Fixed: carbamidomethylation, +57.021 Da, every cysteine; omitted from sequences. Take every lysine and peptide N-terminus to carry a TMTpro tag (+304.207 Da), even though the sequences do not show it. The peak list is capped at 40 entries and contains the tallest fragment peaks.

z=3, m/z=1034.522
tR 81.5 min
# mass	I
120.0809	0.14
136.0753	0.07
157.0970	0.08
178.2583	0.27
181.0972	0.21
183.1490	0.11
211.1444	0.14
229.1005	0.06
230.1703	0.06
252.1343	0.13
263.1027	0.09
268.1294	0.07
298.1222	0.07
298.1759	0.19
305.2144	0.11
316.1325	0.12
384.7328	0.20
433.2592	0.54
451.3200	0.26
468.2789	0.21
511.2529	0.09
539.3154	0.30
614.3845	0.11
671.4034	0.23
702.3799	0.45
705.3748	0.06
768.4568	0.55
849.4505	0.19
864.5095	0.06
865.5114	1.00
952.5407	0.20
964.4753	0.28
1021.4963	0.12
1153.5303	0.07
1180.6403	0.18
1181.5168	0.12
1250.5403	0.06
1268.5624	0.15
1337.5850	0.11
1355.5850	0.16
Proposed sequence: YAYFN[+0.9840]GCSSPTAPLSPMSPPGYK
Reliability: 90%
Modified residues: deamidation on N5
Chemical formula: C129[13C]14H211N27[15N]4O41S2
Monoisotopic mass: 3100.5171 Da
Matched intensity: 88%
Cleavages seen: 16 of 22
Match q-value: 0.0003
Protein's organism: Mus musculus
Precursor neutral mass: 3100.544 Da
Residues whose order the peaks leave open: P10-S15, P16-M17
Explained peaks: 120.0809 -> imm(F), 136.0753 -> imm(Y), 183.1490 -> PL-CO internal, 211.1444 -> PL internal, 229.1005 -> PM internal, 252.1343 -> PPG internal, 263.1027 -> FN[+0.9840] internal, 298.1222 -> SPM-H2O internal, 298.1759 -> PLS internal, 305.2144 -> tag ion, 316.1325 -> SPM internal, 384.7328 -> y4(2+), 433.2592 -> y5(2+), 451.3200 -> y1, 468.2789 -> b1, 539.3154 -> b2, 614.3845 -> y2, 671.4034 -> y3, 702.3799 -> b3, 768.4568 -> y4, 849.4505 -> b4, 865.5114 -> y5, 952.5407 -> y6, 964.4753 -> b5, 1021.4963 -> b6, 1153.5303 -> a7, 1180.6403 -> y8, 1181.5168 -> b7, 1250.5403 -> b8-H2O, 1268.5624 -> b8, 1337.5850 -> b9-H2O, 1355.5850 -> b9

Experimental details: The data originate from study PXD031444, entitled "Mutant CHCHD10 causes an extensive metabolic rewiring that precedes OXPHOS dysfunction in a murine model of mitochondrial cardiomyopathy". The sample derives from Mus musculus. The sample: material: heart. Protease for the digest: trypsin. Instrument = Orbitrap Fusion Lumos; fragmentation = HCD.